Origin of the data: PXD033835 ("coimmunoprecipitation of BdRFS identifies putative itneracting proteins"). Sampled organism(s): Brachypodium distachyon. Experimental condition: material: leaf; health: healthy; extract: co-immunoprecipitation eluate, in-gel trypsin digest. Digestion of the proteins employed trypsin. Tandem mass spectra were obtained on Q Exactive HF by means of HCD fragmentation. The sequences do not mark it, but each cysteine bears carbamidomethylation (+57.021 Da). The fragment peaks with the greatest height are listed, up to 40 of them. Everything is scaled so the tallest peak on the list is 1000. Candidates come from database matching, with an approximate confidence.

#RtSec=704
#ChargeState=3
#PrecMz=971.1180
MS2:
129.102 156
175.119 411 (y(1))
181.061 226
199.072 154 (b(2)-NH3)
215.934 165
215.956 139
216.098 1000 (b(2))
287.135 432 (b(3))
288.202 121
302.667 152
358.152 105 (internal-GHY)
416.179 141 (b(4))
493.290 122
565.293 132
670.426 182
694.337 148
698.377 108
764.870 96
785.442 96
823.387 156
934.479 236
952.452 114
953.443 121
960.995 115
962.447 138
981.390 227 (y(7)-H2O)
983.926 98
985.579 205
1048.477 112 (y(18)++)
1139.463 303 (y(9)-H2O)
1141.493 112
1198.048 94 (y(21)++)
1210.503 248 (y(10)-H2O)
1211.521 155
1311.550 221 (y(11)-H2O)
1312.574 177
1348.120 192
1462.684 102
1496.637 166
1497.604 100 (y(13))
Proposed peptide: SQAETGEIKGHYLN[-17.0265]ATAGTCEEM[+15.9949]MKR [long shot]; or SQAETGEIKGHYLN[-17.0265]ATAGTCEEMM[+15.9949]KR [long shot]; or SQAETGEIKGH[+15.9949]YLN[-17.0265]ATAGTCEEMMKR [long shot]
Too few site-determining ions to place the modification firmly.